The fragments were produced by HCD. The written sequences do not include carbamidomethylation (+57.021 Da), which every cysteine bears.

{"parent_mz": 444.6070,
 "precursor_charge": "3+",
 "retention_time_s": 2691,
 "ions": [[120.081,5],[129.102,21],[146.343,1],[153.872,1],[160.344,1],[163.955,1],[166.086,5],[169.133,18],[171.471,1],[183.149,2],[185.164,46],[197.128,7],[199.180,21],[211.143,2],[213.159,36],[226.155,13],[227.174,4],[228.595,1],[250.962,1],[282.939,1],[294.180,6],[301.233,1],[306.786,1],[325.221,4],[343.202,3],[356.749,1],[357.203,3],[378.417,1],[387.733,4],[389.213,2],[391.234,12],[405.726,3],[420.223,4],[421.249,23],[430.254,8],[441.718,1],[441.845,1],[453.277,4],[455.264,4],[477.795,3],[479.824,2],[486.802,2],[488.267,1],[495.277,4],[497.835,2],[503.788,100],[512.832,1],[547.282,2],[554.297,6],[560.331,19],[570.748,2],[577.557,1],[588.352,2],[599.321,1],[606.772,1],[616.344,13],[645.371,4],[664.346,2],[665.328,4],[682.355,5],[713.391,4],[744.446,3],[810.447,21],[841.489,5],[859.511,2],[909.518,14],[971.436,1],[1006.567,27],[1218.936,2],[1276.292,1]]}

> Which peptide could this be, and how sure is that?
1. VLIPVKQYPKF	99%

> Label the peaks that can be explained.
166.086 [y1 +F]; 294.180 [y2 +K]; 391.234 [y3 +P]; 554.297 [y4 +Y]; 682.355 [y5 +Q]; 810.447 [y6 +K]; 405.726 [y6^2+]; 909.518 [y7 +V]; 455.264 [y7^2+]; 1006.567 [y8 +P]; 503.788 [y8^2+]; 560.331 [y9^2+ +I]; 213.159 [b2 +VL]; 665.328 [y5-17]; 495.277 [y8-17^2+]; 185.164 [a2]; 169.133 [internal PV-28]; 183.149 [internal IP-28]; 197.128 [internal PV]; 199.180 [internal LI-28]; 211.143 [internal IP]; 226.155 [internal PK]; 227.174 [internal LI]; 325.221 [internal PVK]; 420.223 [internal KQY]; 616.344 [internal PVKQY]; 120.081 [immonium F]

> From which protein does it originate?
KH domain-containing, RNA-binding, signal transduction-associated protein 1 (KHDRBS1, Q07666), residues 160 to 170 (shared; other genes: 1).

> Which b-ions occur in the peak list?
b2.

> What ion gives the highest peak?
Peak m/z 503.788 -> y8^2+: the last 8 residues (PVKQYPKF), charge 2+.